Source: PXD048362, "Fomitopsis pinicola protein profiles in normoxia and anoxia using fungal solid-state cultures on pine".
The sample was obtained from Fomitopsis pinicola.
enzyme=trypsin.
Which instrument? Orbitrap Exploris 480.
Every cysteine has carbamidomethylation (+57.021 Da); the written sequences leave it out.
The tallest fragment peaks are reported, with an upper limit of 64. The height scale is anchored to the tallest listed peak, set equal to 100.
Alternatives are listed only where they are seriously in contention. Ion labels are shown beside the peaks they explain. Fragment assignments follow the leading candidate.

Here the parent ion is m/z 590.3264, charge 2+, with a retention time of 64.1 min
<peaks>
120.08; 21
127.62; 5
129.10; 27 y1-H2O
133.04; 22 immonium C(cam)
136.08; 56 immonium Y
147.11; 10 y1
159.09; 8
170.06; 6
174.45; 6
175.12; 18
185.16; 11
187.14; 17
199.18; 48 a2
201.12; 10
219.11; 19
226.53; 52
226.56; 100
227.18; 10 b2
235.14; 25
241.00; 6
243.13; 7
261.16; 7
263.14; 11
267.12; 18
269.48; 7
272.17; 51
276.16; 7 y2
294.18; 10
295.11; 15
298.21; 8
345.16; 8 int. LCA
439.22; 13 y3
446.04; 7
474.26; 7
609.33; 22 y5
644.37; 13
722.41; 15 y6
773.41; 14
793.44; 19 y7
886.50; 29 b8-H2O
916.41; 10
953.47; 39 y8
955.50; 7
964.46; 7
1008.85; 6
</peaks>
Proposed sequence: LLCALGLYEK [0.99]
Modified residues: only the fixed ones
Molecular formula: C54H90N12O15S
Monoisotopic mass: 1178.6369 Da
Precursor error: +1.1 ppm
Measured neutral mass: 1178.638 Da
Order taken from the database: G6-L7